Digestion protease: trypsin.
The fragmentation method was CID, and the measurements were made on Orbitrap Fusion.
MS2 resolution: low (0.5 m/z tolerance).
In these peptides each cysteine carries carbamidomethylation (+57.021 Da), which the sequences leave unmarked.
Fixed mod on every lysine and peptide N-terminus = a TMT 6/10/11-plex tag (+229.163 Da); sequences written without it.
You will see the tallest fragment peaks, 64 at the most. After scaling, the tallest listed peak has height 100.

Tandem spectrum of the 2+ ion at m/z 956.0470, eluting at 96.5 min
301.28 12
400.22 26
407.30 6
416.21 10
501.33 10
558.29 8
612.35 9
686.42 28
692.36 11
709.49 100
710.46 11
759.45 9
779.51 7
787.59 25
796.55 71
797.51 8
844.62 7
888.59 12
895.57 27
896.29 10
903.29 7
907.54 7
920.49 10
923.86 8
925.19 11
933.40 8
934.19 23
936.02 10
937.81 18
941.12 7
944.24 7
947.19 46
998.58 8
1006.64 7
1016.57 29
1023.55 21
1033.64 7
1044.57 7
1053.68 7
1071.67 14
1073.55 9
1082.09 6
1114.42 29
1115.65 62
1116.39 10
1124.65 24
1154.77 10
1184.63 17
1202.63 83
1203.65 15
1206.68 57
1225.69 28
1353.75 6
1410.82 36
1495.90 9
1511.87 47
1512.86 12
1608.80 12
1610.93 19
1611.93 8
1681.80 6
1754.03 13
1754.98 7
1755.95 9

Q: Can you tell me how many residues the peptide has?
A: A total of 17 residues.

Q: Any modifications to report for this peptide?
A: No, none to report.

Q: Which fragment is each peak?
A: 416.21 -> y(4), 612.35 -> y(6) +PV, 709.49 -> y(7) +P, 796.55 -> y(8) +S, 895.57 -> y(9) +V, 1023.55 -> y(10) +Q, 1124.65 -> y(11) +T, 1225.69 -> y(12) +T, 1353.75 -> y(13) +Q, 1410.82 -> y(14) +G, 1511.87 -> y(15) +T, 1610.93 -> y(16) +V, 301.28 -> b(1) +A, 400.22 -> b(2) +V, 501.33 -> b(3) +T, 558.29 -> b(4) +G, 686.42 -> b(5) +Q, 787.59 -> b(6) +T, 888.59 -> b(7) +T, 1016.57 -> b(8) +Q, 1115.65 -> b(9) +V, 1202.63 -> b(10) +S, 1495.90 -> b(13) +PPV, 1608.80 -> b(14) +I, 692.36 -> y(7)-NH3, 779.51 -> y(8)-NH3, 1006.64 -> y(10)-NH3, 998.58 -> b(8)-H2O, 1184.63 -> b(10)-H2O, 759.45 -> a(6), 947.19 -> parent-H2O(2+), 710.46 -> y(7)+i, 797.51 -> y(8)+i, 1203.65 -> b(10)+i, 1512.86 -> y(15)+i, 1611.93 -> y(16)+i

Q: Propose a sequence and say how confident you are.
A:
1. AVTGQTTQVSPPVIAGR: almost certain, 99%

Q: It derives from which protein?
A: Protein lin-54 homolog (LIN54, Q6MZP7), residues 255 to 271.